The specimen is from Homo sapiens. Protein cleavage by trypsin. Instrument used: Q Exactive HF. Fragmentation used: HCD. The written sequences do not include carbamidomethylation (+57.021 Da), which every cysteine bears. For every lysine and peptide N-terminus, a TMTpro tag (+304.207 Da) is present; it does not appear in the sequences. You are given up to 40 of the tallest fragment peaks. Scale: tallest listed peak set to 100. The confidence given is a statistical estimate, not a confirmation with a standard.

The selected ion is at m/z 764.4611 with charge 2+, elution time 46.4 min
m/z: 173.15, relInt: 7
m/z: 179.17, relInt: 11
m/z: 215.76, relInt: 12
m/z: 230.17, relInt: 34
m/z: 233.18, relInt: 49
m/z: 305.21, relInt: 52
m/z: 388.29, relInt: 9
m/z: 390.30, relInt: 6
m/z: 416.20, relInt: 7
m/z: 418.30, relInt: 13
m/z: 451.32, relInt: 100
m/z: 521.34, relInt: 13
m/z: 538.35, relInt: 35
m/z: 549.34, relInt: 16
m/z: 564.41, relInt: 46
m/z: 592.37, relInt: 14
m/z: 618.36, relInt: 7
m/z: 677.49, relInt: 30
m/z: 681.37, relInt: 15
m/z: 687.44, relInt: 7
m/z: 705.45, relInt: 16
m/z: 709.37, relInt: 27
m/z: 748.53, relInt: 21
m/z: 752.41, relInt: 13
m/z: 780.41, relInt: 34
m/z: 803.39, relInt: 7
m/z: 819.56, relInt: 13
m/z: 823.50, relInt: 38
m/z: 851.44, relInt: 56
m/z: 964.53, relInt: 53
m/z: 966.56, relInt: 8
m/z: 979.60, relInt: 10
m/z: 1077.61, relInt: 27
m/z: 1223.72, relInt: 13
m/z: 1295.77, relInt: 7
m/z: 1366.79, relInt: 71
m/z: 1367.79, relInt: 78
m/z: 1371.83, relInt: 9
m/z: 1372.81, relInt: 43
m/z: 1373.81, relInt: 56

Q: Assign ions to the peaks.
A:
mz,ion
451.32,y1 +K
564.41,y2 +L
677.49,y3 +L
748.53,y4 +A
819.56,y5 +A
979.60,y6 +C
549.34,b2 +PF
709.37,b3 +C
780.41,b4 +A
851.44,b5 +A
964.53,b6 +L
1077.61,b7 +L
521.34,a2
681.37,a3
752.41,a4
416.20,int CAAL
305.21,cleaved tag

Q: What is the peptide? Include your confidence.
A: {"PFCAALLK": "very high, 99%"}